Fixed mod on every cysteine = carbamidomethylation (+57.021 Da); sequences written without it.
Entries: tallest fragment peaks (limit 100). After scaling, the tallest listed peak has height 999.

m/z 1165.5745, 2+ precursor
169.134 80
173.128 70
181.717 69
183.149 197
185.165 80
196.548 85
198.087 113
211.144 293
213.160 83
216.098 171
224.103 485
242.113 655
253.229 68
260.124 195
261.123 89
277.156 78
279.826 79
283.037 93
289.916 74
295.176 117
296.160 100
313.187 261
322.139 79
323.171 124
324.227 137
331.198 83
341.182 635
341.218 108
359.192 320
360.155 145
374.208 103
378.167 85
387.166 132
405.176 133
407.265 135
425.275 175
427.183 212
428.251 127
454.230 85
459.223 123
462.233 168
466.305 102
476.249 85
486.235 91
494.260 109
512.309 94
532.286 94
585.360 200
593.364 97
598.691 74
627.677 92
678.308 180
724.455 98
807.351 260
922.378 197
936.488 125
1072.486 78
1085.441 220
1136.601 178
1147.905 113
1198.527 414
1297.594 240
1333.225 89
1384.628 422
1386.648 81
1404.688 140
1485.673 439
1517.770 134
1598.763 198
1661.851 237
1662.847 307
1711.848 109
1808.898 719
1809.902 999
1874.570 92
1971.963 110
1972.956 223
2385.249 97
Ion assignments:
462.233 → y(3)+ +WEK
678.308 → y(5)+ +SE
807.351 → y(6)+ +E
922.378 → y(7)+ +D
1085.441 → y(8)+ +Y
1198.527 → y(9)+ +L
1297.594 → y(10)+ +V
1384.628 → y(11)+ +S
1485.673 → y(12)+ +T
1598.763 → y(13)+ +L
1711.848 → y(14)+ +L
1808.898 → y(15)+ +P
1971.963 → y(16)+ +Y
260.124 → b(3)+ +GTT
359.192 → b(4)+ +V
242.113 → b(3)-H2O+
341.182 → b(4)-H2O+
331.198 → a(4)+
324.227 → internal PLL
374.208 → internal YPL
425.275 → internal PLLT
512.309 → internal PLLTS
1809.902 → y(15)+ 13C
1972.956 → y(16)+ 13C
Sequences that fit:
- GTTVYPLLTSVLYDESEWEK: near certain, 99%
PTMs: none | Precursor mass error: -0.9 ppm | Cleavages seen: 14 of 19 | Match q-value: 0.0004 | Residues the ladder does not order: G1-T3, S16-E17, W18-K20

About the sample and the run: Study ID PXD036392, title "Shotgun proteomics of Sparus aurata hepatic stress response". Organism: Sparus aurata. The protease used was trypsin. Instrument used: Q Exactive.